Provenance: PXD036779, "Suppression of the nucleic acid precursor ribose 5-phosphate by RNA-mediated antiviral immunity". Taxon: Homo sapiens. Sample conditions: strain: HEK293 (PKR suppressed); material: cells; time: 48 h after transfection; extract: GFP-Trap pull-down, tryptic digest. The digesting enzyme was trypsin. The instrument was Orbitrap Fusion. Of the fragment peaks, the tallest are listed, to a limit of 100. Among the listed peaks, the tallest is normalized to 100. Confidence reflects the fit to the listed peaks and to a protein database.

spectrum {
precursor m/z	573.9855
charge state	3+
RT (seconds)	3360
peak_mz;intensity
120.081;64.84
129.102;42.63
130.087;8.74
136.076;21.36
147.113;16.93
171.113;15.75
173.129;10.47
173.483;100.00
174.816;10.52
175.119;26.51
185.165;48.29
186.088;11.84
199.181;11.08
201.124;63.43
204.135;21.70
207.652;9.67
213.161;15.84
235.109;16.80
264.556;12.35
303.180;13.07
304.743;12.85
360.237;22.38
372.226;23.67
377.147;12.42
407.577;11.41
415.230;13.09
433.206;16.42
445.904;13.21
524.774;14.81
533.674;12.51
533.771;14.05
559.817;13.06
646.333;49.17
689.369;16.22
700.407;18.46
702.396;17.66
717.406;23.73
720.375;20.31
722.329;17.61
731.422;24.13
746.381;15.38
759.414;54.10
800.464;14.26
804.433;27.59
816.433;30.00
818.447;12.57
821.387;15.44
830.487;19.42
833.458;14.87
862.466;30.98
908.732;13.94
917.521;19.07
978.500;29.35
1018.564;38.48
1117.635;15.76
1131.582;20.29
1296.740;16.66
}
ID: IGDFGLVTSLKNDGKR
Estimated probability: 0.99
Also possible: nothing close
Mods: none
Formula: C75H126N22O24
Calculated monoisotopic mass: 1718.9315 Da
Precursor error: +1.8 ppm
Share of listed intensity explained: 23%
Bond coverage: 9 of 15
Protein match: Interferon-induced, double-stranded RNA-activated protein kinase (EIF2AK2, P19525)
Protein positions: 430-445
Organism: Homo sapiens
Observed mass: 1718.935 Da
Marked peaks:
175.119: y1+
360.237: y3+
717.406: y6+
830.487: y7+
917.521: y8+
1018.564: y9+
1117.635: y10+
171.113: b2+
433.206: b4+
702.396: b7+
377.147: internal GDFG
120.081: Imm-F